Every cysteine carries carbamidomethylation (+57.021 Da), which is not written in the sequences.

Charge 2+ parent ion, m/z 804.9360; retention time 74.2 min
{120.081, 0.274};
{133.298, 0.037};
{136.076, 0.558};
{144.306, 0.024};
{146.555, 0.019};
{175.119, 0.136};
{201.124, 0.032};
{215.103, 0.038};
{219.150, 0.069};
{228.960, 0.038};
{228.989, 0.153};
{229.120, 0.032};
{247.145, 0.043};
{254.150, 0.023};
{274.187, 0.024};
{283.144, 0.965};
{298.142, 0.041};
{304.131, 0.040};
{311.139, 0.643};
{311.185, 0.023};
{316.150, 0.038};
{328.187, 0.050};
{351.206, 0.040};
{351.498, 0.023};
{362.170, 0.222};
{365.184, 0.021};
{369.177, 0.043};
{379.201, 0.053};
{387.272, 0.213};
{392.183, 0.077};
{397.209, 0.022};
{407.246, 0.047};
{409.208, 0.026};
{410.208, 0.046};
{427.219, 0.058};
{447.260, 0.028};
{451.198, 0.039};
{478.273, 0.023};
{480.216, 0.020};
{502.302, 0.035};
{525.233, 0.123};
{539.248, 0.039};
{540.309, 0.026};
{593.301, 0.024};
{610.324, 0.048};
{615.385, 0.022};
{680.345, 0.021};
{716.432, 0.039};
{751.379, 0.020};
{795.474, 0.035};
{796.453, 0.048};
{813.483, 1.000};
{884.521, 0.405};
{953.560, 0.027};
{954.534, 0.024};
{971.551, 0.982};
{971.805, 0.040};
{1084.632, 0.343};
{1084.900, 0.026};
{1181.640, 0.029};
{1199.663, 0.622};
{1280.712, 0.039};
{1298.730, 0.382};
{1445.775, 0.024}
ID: YFVDLSAPTLDLVR - confident
PTMs: none; Matched intensity: 87%; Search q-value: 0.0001; Neutral mass: 1607.857 Da; Stretches of unproven order: Y1-F2
Identified fragments: 120.081 imm F, 136.076 imm Y, 175.119 y1, 201.124 int LS, 215.103 int VD, 219.150 int FV-CO, 229.120 int DL, 247.145 int FV, 274.187 y2, 283.144 a2, 298.142 int DLS-H2O, 311.139 b2, 316.150 int DLS, 328.187 int VDL, 362.170 int FVD, 387.272 y3, 407.246 y7^2+, 410.208 b3, 427.219 int PTLD, 502.302 y4, 525.233 b4, 615.385 y5, 716.432 y6, 795.474 y7-H2O, 796.453 y7-NH3, 813.483 y7, 884.521 y8, 954.534 y9-NH3, 971.551 y9, 1084.632 y10, 1199.663 y11, 1280.712 y12-H2O, 1298.730 y12

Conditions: Conditions of this sample: organism: Metallosphaera javensis; material: whole cells; treatment: none (host monoculture). Digestion protease: trypsin. Acquisition details: instrument Orbitrap Exploris 480, fragmentation HCD.